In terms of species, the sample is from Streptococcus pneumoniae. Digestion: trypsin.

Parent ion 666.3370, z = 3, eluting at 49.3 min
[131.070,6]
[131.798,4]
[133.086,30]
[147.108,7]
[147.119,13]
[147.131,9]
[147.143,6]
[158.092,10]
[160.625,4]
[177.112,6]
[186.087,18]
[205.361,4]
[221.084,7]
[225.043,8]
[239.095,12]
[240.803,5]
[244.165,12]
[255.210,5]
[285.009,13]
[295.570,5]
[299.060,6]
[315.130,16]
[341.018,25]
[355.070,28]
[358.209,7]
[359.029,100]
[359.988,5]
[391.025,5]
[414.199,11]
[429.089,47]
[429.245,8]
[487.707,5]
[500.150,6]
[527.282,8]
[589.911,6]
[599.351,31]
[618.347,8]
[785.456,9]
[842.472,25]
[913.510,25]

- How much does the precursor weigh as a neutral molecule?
  A neutral mass of 1995.989 Da follows from (m/z − 1.00728) × 3.

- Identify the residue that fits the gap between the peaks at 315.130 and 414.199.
  A gap of 99.069 fits valine (V), residue mass 99.068.

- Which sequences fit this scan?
  NAEVLADENQAGSVGIANPK (very strong, 99%)

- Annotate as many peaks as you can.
  244.165: y2
358.209: y3
429.245: y4
599.351: y6
785.456: y8
842.472: y9
913.510: y10
186.087: b2
315.130: b3
414.199: b4
527.282: b5
158.092: a2

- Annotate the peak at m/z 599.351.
  m/z 599.351 is labelled y6, which refers to the last 6 residues (GIANPK), charge 1+.

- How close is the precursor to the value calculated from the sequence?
  The calculated m/z is 666.3360, so the error is +1.5 ppm.

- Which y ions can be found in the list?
  y2, y3, y4, y6, y8, y9 and y10.

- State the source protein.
  Pullulanase A (spuA, Q9F930), residues 1107 to 1126 (not unique: other genes encoding it, 3).